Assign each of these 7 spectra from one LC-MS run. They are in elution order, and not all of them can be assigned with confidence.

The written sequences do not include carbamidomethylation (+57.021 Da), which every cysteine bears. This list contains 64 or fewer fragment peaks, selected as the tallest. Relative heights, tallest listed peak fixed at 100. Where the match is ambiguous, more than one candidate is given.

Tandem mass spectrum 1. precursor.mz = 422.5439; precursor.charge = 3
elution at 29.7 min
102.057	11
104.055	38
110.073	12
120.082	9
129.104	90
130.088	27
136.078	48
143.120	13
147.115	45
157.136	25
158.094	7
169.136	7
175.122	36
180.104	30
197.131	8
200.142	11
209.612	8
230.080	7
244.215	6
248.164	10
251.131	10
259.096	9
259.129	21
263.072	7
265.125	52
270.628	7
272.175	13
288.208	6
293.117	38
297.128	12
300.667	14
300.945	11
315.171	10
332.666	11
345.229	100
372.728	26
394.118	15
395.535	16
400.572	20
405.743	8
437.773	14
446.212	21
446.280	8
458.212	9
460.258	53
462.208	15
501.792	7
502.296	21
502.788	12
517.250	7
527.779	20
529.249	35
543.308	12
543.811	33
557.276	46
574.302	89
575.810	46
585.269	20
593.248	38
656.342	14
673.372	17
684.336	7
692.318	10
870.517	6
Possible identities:
* AKDMM(ox)VNDGIR (50%)
* AKDM(ox)MVNDGIR (45%)
Peaks accounted for, assuming the first:
102.057	11 ?
104.055	38 immonium M
110.073	12 ?
120.082	9 ?
129.104	90 ?
130.088	27 ?
136.078	48 ?
143.120	13 ?
147.115	45 ?
157.136	25 ?
158.094	7 y1-NH3
169.136	7 ?
175.122	36 y1
180.104	30 ?
197.131	8 ?
200.142	11 b2
209.612	8 ?
230.080	7 ?
244.215	6 ?
248.164	10 ?
251.131	10 ?
259.096	9 ?
259.129	21 ?
263.072	7 ?
265.125	52 ?
270.628	7 ?
272.175	13 ?
288.208	6 y2
293.117	38 ?
297.128	12 b5²⁺
300.667	14 ?
300.945	11 ?
315.171	10 b3
332.666	11 ?
345.229	100 y3
372.728	26 ?
394.118	15 internal DMM(ox)
395.535	16 ?
400.572	20 ?
405.743	8 ?
437.773	14 ?
446.212	21 b4
446.280	8 ?
458.212	9 ?
460.258	53 y4
462.208	15 ?
501.792	7 ?
502.296	21 ?
502.788	12 ?
517.250	7 ?
527.779	20 ?
529.249	35 b5-CH4SO
543.308	12 ?
543.811	33 ?
557.276	46 y5-NH3
574.302	89 y5
575.810	46 ?
585.269	20 ?
593.248	38 b5
656.342	14 y6-NH3
673.372	17 y6
684.336	7 ?
692.318	10 b6
870.517	6 ?

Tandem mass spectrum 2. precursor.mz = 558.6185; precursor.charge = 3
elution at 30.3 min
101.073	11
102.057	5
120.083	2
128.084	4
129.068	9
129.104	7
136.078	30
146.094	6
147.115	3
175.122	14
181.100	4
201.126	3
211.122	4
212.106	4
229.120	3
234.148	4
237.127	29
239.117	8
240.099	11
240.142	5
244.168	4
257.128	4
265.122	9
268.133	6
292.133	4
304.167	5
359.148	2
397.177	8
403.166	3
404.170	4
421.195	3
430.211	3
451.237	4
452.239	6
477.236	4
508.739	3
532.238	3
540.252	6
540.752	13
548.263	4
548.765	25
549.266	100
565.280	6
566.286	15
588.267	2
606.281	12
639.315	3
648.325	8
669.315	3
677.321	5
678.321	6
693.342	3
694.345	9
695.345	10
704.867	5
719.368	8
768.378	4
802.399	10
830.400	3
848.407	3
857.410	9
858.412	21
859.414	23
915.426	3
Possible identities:
* TYIGTTDTNYKGNPK picked at isotope +1 (55%)
Peaks accounted for:
101.073	11 ?
102.057	5 ?
120.083	2 ?
128.084	4 ?
129.068	9 ?
129.104	7 y1-H2O
136.078	30 immonium Y
146.094	6 ?
147.115	3 y1
175.122	14 ?
181.100	4 ?
201.126	3 ?
211.122	4 ?
212.106	4 ?
229.120	3 ?
234.148	4 ?
237.127	29 a2
239.117	8 ?
240.099	11 ?
240.142	5 ?
244.168	4 y2
257.128	4 ?
265.122	9 b2
268.133	6 ?
292.133	4 ?
304.167	5 ?
359.148	2 ?
397.177	8 ?
403.166	3 ?
404.170	4 ?
421.195	3 ?
430.211	3 ?
451.237	4 ?
452.239	6 ?
477.236	4 ?
508.739	3 ?
532.238	3 ?
540.252	6 ?
540.752	13 ?
548.263	4 ?
548.765	25 ?
549.266	100 ?
565.280	6 ?
566.286	15 ?
588.267	2 ?
606.281	12 ?
639.315	3 y12-H2O²⁺
648.325	8 y12²⁺
669.315	3 ?
677.321	5 ?
678.321	6 ?
693.342	3 ?
694.345	9 ?
695.345	10 ?
704.867	5 y13²⁺
719.368	8 ?
768.378	4 ?
802.399	10 ?
830.400	3 ?
848.407	3 ?
857.410	9 ?
858.412	21 ?
859.414	23 ?
915.426	3 ?

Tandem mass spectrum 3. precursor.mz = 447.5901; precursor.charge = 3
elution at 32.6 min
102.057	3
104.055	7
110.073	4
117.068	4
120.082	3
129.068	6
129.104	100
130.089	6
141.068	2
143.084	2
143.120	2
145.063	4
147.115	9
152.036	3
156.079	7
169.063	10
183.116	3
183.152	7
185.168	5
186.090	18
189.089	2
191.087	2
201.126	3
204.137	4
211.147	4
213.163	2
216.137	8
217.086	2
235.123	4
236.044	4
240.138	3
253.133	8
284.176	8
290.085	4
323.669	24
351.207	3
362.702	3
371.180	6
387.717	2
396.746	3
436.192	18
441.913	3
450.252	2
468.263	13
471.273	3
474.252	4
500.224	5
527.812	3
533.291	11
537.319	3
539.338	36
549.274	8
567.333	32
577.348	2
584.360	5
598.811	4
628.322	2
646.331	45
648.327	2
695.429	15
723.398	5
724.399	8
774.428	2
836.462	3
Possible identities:
* (fo)-VRPSVKPICEK (85%)
Calculated monoisotopic mass: 1339.7282 Da; Stretches of unproven order: V1-R2, P3-S4, C9-E10
Peaks accounted for:
102.057	3 immonium E
104.055	7 ?
110.073	4 ?
117.068	4 ?
120.082	3 ?
129.068	6 ?
129.104	100 y1-H2O
130.089	6 y1-NH3
141.068	2 ?
143.084	2 ?
143.120	2 ?
145.063	4 ?
147.115	9 y1
152.036	3 ?
156.079	7 ?
169.063	10 ?
183.116	3 ?
183.152	7 ?
185.168	5 ?
186.090	18 ?
189.089	2 ?
191.087	2 ?
201.126	3 ?
204.137	4 ?
211.147	4 ?
213.163	2 ?
216.137	8 ?
217.086	2 ?
235.123	4 ?
236.044	4 ?
240.138	3 ?
253.133	8 ?
284.176	8 b2
290.085	4 ?
323.669	24 y5²⁺
351.207	3 ?
362.702	3 ?
371.180	6 internal PIC
387.717	2 y6²⁺
396.746	3 b7²⁺
436.192	18 y3
441.913	3 precursor-NH3³⁺
450.252	2 b4-H2O
468.263	13 b4
471.273	3 ?
474.252	4 ?
500.224	5 internal PICE
527.812	3 ?
533.291	11 ?
537.319	3 ?
539.338	36 a5
549.274	8 y4
567.333	32 b5
577.348	2 ?
584.360	5 ?
598.811	4 ?
628.322	2 y5-H2O
646.331	45 y5
648.327	2 ?
695.429	15 b6
723.398	5 ?
724.399	8 ?
774.428	2 y6
836.462	3 ?

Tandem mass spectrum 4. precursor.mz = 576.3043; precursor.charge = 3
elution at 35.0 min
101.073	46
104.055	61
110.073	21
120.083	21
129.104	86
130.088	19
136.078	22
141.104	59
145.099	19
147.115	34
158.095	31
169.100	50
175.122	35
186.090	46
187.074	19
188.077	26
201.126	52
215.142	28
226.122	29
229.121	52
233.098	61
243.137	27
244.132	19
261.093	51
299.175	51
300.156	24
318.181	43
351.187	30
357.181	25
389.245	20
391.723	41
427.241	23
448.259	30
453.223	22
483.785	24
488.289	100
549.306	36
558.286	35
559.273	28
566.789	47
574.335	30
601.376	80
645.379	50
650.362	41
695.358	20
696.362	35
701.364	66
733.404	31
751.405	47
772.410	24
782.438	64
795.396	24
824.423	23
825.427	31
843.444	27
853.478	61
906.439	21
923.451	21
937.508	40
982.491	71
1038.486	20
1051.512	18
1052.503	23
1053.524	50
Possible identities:
* MEATDKISVTTTTATR picked at isotope +1 (90%)
Calculated monoisotopic mass: 1724.8615 Da; Stretches of unproven order: M1-E2, A3-I7, S8-V9, T13-T15
Peaks accounted for:
101.073	46 ?
104.055	61 immonium M
110.073	21 ?
120.083	21 ?
129.104	86 ?
130.088	19 ?
136.078	22 ?
141.104	59 ?
145.099	19 ?
147.115	34 ?
158.095	31 y1-NH3
169.100	50 ?
175.122	35 y1
186.090	46 ?
187.074	19 ?
188.077	26 ?
201.126	52 ?
215.142	28 ?
226.122	29 ?
229.121	52 ?
233.098	61 a2
243.137	27 ?
244.132	19 ?
261.093	51 b2
299.175	51 ?
300.156	24 ?
318.181	43 ?
351.187	30 ?
357.181	25 ?
389.245	20 ?
391.723	41 ?
427.241	23 ?
448.259	30 y4
453.223	22 ?
483.785	24 ?
488.289	100 ?
549.306	36 y5
558.286	35 ?
559.273	28 ?
566.789	47 ?
574.335	30 ?
601.376	80 ?
645.379	50 ?
650.362	41 y6
695.358	20 ?
696.362	35 ?
701.364	66 ?
733.404	31 y14²⁺
751.405	47 y7
772.410	24 ?
782.438	64 ?
795.396	24 ?
824.423	23 ?
825.427	31 ?
843.444	27 ?
853.478	61 ?
906.439	21 ?
923.451	21 ?
937.508	40 y9
982.491	71 ?
1038.486	20 ?
1051.512	18 ?
1052.503	23 ?
1053.524	50 ?

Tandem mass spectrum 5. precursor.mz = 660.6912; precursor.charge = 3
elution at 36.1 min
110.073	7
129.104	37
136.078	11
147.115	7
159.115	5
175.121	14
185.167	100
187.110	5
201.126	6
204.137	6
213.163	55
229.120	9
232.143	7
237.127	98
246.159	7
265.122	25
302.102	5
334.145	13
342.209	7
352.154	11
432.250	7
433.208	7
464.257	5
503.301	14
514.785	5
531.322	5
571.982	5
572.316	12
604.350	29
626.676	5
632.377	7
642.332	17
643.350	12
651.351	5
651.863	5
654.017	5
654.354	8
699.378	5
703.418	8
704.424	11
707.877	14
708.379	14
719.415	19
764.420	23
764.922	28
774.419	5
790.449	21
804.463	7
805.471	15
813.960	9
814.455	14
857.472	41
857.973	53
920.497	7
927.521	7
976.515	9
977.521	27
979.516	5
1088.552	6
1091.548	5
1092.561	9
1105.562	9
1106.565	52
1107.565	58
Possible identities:
* TYSVIEKETHASTATIAR picked at isotope +2 (99%)
Calculated monoisotopic mass: 1977.0167 Da; Stretches of unproven order: T1-Y2, K7-E8, T13-I16
Peaks accounted for:
110.073	7 immonium H
129.104	37 ?
136.078	11 immonium Y
147.115	7 ?
159.115	5 ?
175.121	14 y1
185.167	100 ?
187.110	5 ?
201.126	6 ?
204.137	6 ?
213.163	55 ?
229.120	9 ?
232.143	7 ?
237.127	98 a2
246.159	7 y2
265.122	25 b2
302.102	5 ?
334.145	13 b3-H2O
342.209	7 internal VIE
352.154	11 b3
432.250	7 ?
433.208	7 ?
464.257	5 y9²⁺
503.301	14 ?
514.785	5 y10²⁺
531.322	5 ?
571.982	5 y16³⁺
572.316	12 y16³⁺ isotope
604.350	29 ?
626.676	5 ?
632.377	7 y6
642.332	17 ?
643.350	12 y12²⁺
651.351	5 ?
651.863	5 ?
654.017	5 precursor-H2O³⁺
654.354	8 precursor-H2O³⁺ isotope
699.378	5 ?
703.418	8 ?
704.424	11 ?
707.877	14 y13²⁺
708.379	14 y13²⁺ isotope
719.415	19 y7
764.420	23 y14²⁺
764.922	28 y14²⁺ isotope
774.419	5 ?
790.449	21 y8
804.463	7 ?
805.471	15 ?
813.960	9 y15²⁺
814.455	14 y15²⁺ isotope
857.472	41 y16²⁺
857.973	53 y16²⁺ isotope
920.497	7 ?
927.521	7 y9
976.515	9 ?
977.521	27 ?
979.516	5 ?
1088.552	6 ?
1091.548	5 ?
1092.561	9 ?
1105.562	9 ?
1106.565	52 ?
1107.565	58 ?

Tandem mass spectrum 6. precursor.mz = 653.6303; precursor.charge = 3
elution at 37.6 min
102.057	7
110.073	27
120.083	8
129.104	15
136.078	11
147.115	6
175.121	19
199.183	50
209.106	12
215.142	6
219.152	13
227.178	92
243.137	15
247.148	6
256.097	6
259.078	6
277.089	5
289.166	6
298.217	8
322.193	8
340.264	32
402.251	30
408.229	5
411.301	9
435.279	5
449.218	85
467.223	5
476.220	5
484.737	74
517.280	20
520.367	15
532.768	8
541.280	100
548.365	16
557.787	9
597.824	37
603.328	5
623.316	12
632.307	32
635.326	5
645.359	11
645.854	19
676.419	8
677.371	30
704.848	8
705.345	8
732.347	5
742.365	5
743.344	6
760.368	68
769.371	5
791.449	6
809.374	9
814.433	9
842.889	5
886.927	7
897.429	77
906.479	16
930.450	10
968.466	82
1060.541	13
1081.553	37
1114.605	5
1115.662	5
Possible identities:
* GSEM(ox)EYMTAQHPLYER picked at isotope +1 (99%)
Calculated monoisotopic mass: 1956.8346 Da; Stretches of unproven order: G1-E3, M7-Q10, P12-E15
Peaks accounted for:
102.057	7 immonium E
110.073	27 immonium H
120.083	8 ?
129.104	15 ?
136.078	11 immonium Y
147.115	6 ?
175.121	19 y1
199.183	50 ?
209.106	12 ?
215.142	6 ?
219.152	13 ?
227.178	92 ?
243.137	15 ?
247.148	6 ?
256.097	6 b3-H2O
259.078	6 ?
277.089	5 ?
289.166	6 ?
298.217	8 ?
322.193	8 ?
340.264	32 ?
402.251	30 ?
408.229	5 ?
411.301	9 ?
435.279	5 ?
449.218	85 y3-H2O
467.223	5 ?
476.220	5 ?
484.737	74 ?
517.280	20 ?
520.367	15 ?
532.768	8 ?
541.280	100 ?
548.365	16 ?
557.787	9 ?
597.824	37 ?
603.328	5 ?
623.316	12 y10²⁺
632.307	32 ?
635.326	5 ?
645.359	11 ?
645.854	19 ?
676.419	8 ?
677.371	30 y5
704.848	8 y11²⁺
705.345	8 y11²⁺ isotope
732.347	5 ?
742.365	5 ?
743.344	6 ?
760.368	68 y12-H2O²⁺
769.371	5 y12²⁺
791.449	6 ?
809.374	9 ?
814.433	9 y6
842.889	5 y13²⁺
886.927	7 ?
897.429	77 ?
906.479	16 ?
930.450	10 ?
968.466	82 ?
1060.541	13 ?
1081.553	37 ?
1114.605	5 ?
1115.662	5 ?

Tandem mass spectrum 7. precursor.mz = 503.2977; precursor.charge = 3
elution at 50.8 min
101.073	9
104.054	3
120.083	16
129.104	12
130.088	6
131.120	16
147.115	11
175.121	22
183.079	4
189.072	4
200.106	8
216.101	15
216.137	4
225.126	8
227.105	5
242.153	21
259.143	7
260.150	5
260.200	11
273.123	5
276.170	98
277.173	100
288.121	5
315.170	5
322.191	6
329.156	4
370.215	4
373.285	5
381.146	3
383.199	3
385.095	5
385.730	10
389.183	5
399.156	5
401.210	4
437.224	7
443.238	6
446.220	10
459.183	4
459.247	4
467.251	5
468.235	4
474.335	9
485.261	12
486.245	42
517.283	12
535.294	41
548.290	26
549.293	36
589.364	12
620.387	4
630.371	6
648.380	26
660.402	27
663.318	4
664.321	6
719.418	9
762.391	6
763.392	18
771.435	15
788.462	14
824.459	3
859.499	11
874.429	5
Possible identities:
* KSATFLAQADTLLK picked at isotope +1 (99%)
Calculated monoisotopic mass: 1505.8453 Da; Stretches of unproven order: K1-S2, A3-F5
Peaks accounted for:
101.073	9 immonium Q
104.054	3 ?
120.083	16 immonium F
129.104	12 y1-H2O
130.088	6 y1-NH3
131.120	16 ?
147.115	11 y1
175.121	22 ?
183.079	4 ?
189.072	4 ?
200.106	8 ?
216.101	15 ?
216.137	4 b2
225.126	8 ?
227.105	5 ?
242.153	21 ?
259.143	7 b5-H2O²⁺
260.150	5 ?
260.200	11 y2
273.123	5 ?
276.170	98 ?
277.173	100 ?
288.121	5 internal ADT
315.170	5 ?
322.191	6 y6-NH3²⁺
329.156	4 ?
370.215	4 b4-H2O
373.285	5 y3
381.146	3 ?
383.199	3 ?
385.095	5 ?
385.730	10 y7-H2O²⁺
389.183	5 ?
399.156	5 ?
401.210	4 internal ADTL
437.224	7 ?
443.238	6 ?
446.220	10 ?
459.183	4 ?
459.247	4 ?
467.251	5 ?
468.235	4 ?
474.335	9 y4
485.261	12 ?
486.245	42 ?
517.283	12 b5-H2O
535.294	41 b5
548.290	26 ?
549.293	36 ?
589.364	12 y5
620.387	4 a6
630.371	6 b6-H2O
648.380	26 b6
660.402	27 y6
663.318	4 ?
664.321	6 ?
719.418	9 b7
762.391	6 ?
763.392	18 ?
771.435	15 y7-NH3
788.462	14 y7
824.459	3 ?
859.499	11 y8
874.429	5 ?

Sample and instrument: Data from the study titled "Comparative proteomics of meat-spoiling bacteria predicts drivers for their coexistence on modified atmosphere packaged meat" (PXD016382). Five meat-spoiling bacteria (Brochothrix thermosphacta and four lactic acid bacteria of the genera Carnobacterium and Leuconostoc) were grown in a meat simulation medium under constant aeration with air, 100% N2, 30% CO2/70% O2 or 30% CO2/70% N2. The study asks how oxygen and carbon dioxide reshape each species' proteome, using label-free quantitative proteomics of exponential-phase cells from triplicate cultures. Sample conditions: material: bacterial cells; medium: meat simulation medium; time: exponential growth phase. The enzyme used for digestion was trypsin. Mass spectrometer Q Exactive HF-X, fragmentation HCD.